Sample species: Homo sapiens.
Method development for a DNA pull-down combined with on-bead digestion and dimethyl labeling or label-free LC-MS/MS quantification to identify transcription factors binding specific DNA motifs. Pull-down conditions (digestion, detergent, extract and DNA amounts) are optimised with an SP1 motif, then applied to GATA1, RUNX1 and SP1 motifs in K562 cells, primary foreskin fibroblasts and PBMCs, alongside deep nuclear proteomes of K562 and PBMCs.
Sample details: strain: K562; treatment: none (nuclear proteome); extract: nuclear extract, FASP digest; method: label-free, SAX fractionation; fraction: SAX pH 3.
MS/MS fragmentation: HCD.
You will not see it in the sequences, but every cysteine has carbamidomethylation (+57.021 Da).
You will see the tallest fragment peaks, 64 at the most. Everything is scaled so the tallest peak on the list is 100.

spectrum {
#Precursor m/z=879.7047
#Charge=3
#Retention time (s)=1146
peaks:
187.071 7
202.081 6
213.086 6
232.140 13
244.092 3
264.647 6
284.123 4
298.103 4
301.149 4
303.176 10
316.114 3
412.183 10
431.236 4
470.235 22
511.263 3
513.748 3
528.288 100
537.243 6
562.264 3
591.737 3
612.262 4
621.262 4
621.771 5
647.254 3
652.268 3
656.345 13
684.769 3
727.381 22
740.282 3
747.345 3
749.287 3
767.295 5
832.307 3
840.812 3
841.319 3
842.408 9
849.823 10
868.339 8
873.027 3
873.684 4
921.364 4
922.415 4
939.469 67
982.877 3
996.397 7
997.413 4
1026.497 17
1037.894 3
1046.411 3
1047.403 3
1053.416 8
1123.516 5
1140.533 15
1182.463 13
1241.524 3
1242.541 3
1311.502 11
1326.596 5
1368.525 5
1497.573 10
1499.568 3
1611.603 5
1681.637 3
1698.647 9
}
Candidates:
* GGDGIHDDTAGGEEGENSPDAQPQAGR (99%)
PTMs: none
Formula: C103H157N35O47
Precursor mass error: -1.8 ppm
Matched intensity: 90%
Backbone bonds with an ion: 19 of 26
Precursor neutral mass: 2636.092 Da
Residues the ladder does not order: G1-H6, A10-G11, G26-R27
Assignments:
y2 232.140
y3 303.176
y4 431.236
y5 528.288
y5 2+ 264.647
y6 656.345
y7 727.381
y8 842.408
y9 939.469
y9 2+ 470.235
y10 1026.497
y10 2+ 513.748
y11 1140.533
y13 1326.596
b6 537.243
b7 652.268
b8 767.295
b9 868.339
b11 996.397
b12 1053.416
b13 1182.463
b13 2+ 591.737
b14 1311.502
b15 1368.525
b15 2+ 684.769
b16 1497.573
b16 2+ 749.287
b17 1611.603
b18 1698.647
b18 2+ 849.823
y5-NH3 511.263
y11-NH3 1123.516
y11-NH3 2+ 562.264
b10-H2O 921.364
b14-H2O 2+ 647.254
b16-H2O 2+ 740.282
b18-H2O 2+ 840.812
b18-NH3 2+ 841.319
b21-NH3 2+ 982.877
b22-H2O 2+ 1046.411
a3 202.081
internal-GE 187.071
internal-PD 213.086
internal-EN 244.092
internal-PDA 284.123
internal-GEE-H2O 298.103
internal-GEE 316.114
internal-PDAQ 412.183